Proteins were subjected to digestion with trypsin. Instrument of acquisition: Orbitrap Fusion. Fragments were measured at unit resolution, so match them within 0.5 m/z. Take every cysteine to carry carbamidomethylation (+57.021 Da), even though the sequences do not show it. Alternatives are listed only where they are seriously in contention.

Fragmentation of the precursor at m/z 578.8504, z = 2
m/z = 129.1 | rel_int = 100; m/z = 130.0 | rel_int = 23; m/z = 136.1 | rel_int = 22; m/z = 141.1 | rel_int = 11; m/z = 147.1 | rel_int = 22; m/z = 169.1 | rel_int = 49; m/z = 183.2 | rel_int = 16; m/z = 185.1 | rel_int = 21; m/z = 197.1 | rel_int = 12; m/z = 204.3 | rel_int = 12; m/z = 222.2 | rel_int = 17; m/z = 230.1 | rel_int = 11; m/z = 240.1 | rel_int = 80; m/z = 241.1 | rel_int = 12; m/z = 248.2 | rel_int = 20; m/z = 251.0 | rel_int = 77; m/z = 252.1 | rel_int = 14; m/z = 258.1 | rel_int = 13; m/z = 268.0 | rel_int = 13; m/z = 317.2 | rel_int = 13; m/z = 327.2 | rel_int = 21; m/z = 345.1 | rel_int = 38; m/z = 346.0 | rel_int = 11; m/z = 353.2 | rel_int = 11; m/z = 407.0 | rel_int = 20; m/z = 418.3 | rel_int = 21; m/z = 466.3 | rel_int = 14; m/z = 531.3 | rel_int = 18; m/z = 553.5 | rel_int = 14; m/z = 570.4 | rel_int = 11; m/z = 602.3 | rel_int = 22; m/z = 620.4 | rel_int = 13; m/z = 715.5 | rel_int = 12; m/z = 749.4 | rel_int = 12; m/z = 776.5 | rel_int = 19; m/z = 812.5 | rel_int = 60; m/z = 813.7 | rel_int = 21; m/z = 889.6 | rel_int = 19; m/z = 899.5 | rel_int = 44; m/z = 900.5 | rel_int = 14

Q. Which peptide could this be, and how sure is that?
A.
#1 EKSPLALAVTK (99%)

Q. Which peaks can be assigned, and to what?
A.
m/z 147.1: y1
m/z 248.2: y2
m/z 418.3: y4
m/z 531.3: y5
m/z 602.3: y6
m/z 715.5: y7
m/z 812.5: y8
m/z 407.0: y8++
m/z 899.5: y9
m/z 258.1: b2
m/z 345.1: b3
m/z 129.1: y1-H2O
m/z 240.1: b2-H2O
m/z 327.2: b3-H2O
m/z 317.2: a3
m/z 230.1: a2 or y2-H2O
m/z 813.7: y8 M+1
m/z 900.5: y9 M+1

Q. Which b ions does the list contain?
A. b2 and b3.